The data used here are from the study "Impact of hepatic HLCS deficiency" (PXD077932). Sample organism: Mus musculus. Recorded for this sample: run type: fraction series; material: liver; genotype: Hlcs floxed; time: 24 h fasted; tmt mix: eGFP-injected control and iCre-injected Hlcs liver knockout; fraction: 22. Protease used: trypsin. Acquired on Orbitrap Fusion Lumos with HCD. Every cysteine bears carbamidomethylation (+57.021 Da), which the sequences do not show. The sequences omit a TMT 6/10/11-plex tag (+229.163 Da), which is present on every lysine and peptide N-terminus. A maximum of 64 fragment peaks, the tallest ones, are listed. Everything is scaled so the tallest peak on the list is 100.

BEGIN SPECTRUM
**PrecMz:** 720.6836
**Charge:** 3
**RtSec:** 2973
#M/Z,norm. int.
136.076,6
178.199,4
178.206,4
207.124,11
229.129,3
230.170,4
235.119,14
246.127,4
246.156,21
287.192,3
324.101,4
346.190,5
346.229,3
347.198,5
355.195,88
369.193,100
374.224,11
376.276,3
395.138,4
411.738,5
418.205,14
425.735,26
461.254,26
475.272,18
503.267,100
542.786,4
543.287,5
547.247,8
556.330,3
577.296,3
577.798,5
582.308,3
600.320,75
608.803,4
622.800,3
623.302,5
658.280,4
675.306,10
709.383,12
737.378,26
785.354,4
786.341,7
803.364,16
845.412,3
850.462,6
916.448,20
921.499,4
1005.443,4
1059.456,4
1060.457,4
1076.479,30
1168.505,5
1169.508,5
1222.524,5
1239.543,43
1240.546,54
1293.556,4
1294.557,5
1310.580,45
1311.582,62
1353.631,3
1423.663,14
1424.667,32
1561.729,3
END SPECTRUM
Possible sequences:
1) GSEPHLAYCLQQEGDRA	99%
Modifications: only the fixed ones | Calculated monoisotopic mass: 2159.0269 Da | Error: +1.0 ppm | Cleavages seen: 14 of 16 | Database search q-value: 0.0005 | Species: Mus musculus | Measured neutral mass: 2159.029 Da
Peak labels: b3+ 503.27, b5++ 369.19, b4+ 600.32, y11+ iso1 1311.58, y10+ iso1 1240.55, y11+ 1310.58, y10+ 1239.54, y9+ 1076.48, b5+ 737.38, b7++ 461.25, b6++ 425.74, y2+ 246.16, y8+ 916.45, a3+ 475.27, y7+ 803.36, y12+ 1423.66, y4+ 418.21, int. PH 235.12, a5+ 709.38, int. PH-CO 207.12, b2+ 374.22, y6+ 675.31, y5+ 547.25, y7-NH3+ 786.34, b6+ 850.46, imm(Y) 136.08, y10-NH3+ 1222.52, b8++ iso1 543.29, y11-NH3+ iso1 1294.56, b9++ iso1 623.30, int. AYC 395.14, y11-NH3+ 1293.56, b8++ 542.79, b7+ 921.50, int. YC 324.10, tag ion 230.17, y9-NH3+ iso1 1060.46, y6-NH3+ 658.28, y7-H2O+ 785.35, y9-NH3+ 1059.46, a2+ 346.23, b4-H2O+ 582.31, b9++ 622.80, b1+ 287.19, y2-NH3+ 229.13